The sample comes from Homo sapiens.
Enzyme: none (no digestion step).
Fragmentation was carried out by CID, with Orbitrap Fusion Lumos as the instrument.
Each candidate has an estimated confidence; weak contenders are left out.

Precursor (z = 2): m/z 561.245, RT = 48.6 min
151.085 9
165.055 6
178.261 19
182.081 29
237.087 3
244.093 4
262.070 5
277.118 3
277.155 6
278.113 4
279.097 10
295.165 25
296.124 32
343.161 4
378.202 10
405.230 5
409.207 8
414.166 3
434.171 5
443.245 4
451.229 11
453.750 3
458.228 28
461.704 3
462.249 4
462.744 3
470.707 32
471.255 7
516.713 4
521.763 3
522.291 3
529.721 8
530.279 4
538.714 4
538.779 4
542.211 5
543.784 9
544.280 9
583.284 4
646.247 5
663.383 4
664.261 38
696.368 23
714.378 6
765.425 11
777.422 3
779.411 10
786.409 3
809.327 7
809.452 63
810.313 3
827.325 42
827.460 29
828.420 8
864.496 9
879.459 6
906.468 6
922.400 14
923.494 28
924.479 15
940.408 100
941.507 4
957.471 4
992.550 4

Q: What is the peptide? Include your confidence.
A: AM[Oxidation]SQETYLY, very high

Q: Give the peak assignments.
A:
y1 182.081
y2 295.165
y3 458.228
b4 434.171
b6 664.261
b7 827.325
b8 940.408
y2-H2O 277.155
b6-H2O 646.247
b8-H2O 922.400
a3 278.113
int(TYL) 378.202
Probable co-eluting peptide: EEVSRIINY (2+, m/z 561.79): y2 296.124, y3 409.207, y4 522.291, b6 714.378, y6 765.425, b7 827.460, y7 864.496, b8 941.507